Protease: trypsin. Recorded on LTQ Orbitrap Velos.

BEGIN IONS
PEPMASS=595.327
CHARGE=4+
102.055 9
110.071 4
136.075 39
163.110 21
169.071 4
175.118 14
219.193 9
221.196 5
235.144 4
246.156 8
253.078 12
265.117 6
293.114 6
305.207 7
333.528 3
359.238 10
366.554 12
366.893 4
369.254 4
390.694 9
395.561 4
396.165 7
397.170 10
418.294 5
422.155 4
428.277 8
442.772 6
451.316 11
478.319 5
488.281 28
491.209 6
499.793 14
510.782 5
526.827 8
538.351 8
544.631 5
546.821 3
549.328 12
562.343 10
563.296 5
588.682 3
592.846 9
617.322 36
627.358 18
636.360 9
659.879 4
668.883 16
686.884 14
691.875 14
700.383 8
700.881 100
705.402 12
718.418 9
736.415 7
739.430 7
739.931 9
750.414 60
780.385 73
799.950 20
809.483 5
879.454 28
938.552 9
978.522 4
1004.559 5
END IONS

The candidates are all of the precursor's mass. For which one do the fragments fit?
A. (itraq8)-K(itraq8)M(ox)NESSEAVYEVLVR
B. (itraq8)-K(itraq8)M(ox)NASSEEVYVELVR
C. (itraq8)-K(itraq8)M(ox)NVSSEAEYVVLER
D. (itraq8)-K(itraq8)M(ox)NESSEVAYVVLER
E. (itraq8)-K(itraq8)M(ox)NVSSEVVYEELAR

E, namely (itraq8)-K(itraq8)M(ox)NVSSEVVYEELAR. Matched b and y ions by option: 4 for A, 5 for B, 10 for C, 4 for D and 18 for E.

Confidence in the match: confident, 99%
Marked peaks: 700.881 is b7++, 780.385 is y6, 750.414 is b8++, 136.075 is immonium Y, 617.322 is y5, 879.454 is y7, 488.281 is y4, 799.950 is b9++, 627.358 is b6-H2O++, 175.118 is y1, 499.793 is b3++, 691.875 is b7-H2O++, 549.328 is b4++, 359.238 is y3, 390.694 is y6++, 102.055 is immonium E, 636.360 is b6++, 592.846 is b5++, 246.156 is y2, 293.114 is internal YE, 265.117 is internal YE-CO, 442.772 is b2++, 369.254 is b1++, 422.155 is internal YEE, 978.522 is y8